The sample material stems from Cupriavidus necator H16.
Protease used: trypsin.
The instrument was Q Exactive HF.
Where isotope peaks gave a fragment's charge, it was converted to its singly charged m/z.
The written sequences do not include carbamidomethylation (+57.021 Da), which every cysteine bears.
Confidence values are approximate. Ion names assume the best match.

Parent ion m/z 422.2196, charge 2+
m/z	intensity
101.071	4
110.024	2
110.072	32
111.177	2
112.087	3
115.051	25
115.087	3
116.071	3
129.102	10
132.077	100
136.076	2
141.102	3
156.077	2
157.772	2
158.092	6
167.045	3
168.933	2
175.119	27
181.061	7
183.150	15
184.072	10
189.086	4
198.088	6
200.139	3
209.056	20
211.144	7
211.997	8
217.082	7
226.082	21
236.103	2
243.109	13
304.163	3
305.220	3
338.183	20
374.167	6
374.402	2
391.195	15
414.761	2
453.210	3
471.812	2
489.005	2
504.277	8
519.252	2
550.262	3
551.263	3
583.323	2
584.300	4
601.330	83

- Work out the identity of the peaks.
  y1 175.12, y2 304.16, y3 391.20, y4 504.28, y5 601.33, b2 243.11, y1-NH3 158.09, y3-NH3 374.17, y5-H2O 583.32, y5-NH3 584.30, b2-NH3 226.08, imm. Q 101.07, imm. R-NH3 112.09

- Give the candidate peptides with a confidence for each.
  {"NQPLSER": 0.99}

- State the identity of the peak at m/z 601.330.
  m/z 601.330 is identified as y5, representing the last 5 residues (PLSER), charge 1+.

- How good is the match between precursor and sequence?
  From the calculated m/z, 422.2196, an error of 0.0 ppm follows.